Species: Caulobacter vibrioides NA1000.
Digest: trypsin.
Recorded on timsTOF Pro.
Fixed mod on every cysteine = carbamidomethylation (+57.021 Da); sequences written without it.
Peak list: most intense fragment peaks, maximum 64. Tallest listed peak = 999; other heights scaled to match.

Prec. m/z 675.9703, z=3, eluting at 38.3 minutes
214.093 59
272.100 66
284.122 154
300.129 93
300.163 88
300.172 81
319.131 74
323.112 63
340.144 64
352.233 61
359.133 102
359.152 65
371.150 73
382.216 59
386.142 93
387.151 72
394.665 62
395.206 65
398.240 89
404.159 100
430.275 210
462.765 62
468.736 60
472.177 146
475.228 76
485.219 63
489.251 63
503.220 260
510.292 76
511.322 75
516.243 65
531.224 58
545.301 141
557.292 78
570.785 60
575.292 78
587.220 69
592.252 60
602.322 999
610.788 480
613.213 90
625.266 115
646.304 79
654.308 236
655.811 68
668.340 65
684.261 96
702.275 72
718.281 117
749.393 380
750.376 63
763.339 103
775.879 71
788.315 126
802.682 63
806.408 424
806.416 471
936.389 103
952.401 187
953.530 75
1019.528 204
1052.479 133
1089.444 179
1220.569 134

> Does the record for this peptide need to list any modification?
No, none.

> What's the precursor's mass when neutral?
Using (m/z − 1.00728) × 3, the mass is 2024.889 Da.

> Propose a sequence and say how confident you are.
GCSVVSESPADMGFGDAAIR (almost certain, 99%)

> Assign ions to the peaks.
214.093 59 ?
272.100 66 ?
284.122 154 internal PAD
300.129 93 ?
300.163 88 ?
300.172 81 ?
319.131 74 ?
323.112 63 ?
340.144 64 ?
352.233 61 ?
359.133 102 ?
359.152 65 ?
371.150 73 ?
382.216 59 ?
386.142 93 b4-18
387.151 72 ?
394.665 62 ?
395.206 65 ?
398.240 89 ?
404.159 100 b4
430.275 210 y4
462.765 62 ?
468.736 60 ?
472.177 146 ?
475.228 76 a5
485.219 63 b5-18
489.251 63 ?
503.220 260 b5
510.292 76 ?
511.322 75 ?
516.243 65 ?
531.224 58 ?
545.301 141 y5
557.292 78 ?
570.785 60 ?
575.292 78 ?
587.220 69 ?
592.252 60 ?
602.322 999 y6
610.788 480 y12^2
613.213 90 ?
625.266 115 ?
646.304 79 ?
654.308 236 y13^2
655.811 68 ?
668.340 65 ?
684.261 96 ?
702.275 72 ?
718.281 117 ?
749.393 380 y7
750.376 63 ?
763.339 103 ?
775.879 71 ?
788.315 126 b8-18
802.682 63 ?
806.408 424 ?
806.416 471 y8
936.389 103 ?
952.401 187 ?
953.530 75 ?
1019.528 204 ?
1052.479 133 y10
1089.444 179 b11
1220.569 134 y12